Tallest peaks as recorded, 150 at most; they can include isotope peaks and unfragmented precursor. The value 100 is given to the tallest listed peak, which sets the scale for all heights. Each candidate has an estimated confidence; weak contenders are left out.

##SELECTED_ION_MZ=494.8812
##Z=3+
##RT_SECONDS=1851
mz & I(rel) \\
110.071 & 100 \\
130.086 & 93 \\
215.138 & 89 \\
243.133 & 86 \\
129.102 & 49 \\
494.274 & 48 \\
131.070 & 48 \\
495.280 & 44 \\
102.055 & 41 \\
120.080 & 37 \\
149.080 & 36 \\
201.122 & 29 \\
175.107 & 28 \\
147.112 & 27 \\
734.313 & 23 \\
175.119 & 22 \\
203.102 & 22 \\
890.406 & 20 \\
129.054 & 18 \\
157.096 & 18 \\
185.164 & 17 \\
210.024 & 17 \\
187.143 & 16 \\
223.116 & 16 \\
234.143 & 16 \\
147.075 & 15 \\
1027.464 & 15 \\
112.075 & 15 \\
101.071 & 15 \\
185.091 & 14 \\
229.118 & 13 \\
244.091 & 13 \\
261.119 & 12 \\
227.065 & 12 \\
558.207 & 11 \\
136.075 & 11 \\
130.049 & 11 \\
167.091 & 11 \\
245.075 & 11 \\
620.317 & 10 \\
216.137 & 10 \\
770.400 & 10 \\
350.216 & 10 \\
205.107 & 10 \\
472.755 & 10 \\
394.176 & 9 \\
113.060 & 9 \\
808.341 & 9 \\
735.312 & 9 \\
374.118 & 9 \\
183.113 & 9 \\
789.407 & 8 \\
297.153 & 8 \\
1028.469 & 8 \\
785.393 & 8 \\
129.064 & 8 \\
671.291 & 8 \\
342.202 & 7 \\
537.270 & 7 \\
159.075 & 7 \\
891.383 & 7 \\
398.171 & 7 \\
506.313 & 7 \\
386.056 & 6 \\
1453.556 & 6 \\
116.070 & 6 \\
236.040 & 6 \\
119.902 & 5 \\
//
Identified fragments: 101.071 is imm. Q | 102.055 is imm. E | 110.071 is imm. H | 129.064 is y1-H2O | 130.049 is y1-NH3 | 147.075 is y1 | 175.107 is a2 | 185.091 is b2-H2O | 203.102 is b2 | 244.091 is y2-NH3 | 261.119 is y2 | 350.216 is int. VHI | 374.118 is int. EDE | 398.171 is y3 | 558.207 is y4 | 671.291 is y5 | 808.341 is y6 | 890.406 is y7-NH3
Suggested sequence: TTEDEVHIC(cam)HNQ - very high, 98%
PTMs: carbamidomethylation on C9; Explained intensity: 26%; Protein match: Low-density lipoprotein receptor (LDLR, P01130); Protein positions: 831-842; Organism: Homo sapiens

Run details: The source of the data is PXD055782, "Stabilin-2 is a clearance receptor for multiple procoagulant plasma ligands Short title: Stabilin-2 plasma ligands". Sample species: Homo sapiens. The sample: material: cultured cells incubated with human plasma; treatment: human plasma and biotin (TurboID proximity labeling); extract: streptavidin pull-down of biotinylated proteins. Protease used: trypsin. Spectra from Q Exactive, fragmentation method HCD.